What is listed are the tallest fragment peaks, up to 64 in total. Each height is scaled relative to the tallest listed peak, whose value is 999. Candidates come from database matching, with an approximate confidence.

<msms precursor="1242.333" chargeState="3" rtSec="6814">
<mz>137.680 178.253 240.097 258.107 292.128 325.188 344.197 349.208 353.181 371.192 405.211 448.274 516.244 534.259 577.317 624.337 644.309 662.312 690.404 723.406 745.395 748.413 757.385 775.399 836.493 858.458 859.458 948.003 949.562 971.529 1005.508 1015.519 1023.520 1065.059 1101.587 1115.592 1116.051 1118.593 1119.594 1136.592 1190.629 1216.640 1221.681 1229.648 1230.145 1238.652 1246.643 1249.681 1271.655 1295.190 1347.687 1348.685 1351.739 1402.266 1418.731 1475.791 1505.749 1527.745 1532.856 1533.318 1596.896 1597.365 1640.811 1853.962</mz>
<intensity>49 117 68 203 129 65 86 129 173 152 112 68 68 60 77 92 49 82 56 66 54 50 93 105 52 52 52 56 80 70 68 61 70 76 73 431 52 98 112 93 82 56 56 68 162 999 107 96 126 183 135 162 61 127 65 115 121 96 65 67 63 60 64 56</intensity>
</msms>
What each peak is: none
Sequences that fit: not identified
Precursor neutral mass: 3723.977 Da

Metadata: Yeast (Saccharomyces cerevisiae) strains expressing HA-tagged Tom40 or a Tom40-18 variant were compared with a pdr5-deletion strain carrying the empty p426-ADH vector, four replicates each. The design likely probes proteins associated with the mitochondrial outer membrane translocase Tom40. Digestion: trypsin. Dissociation method: HCD.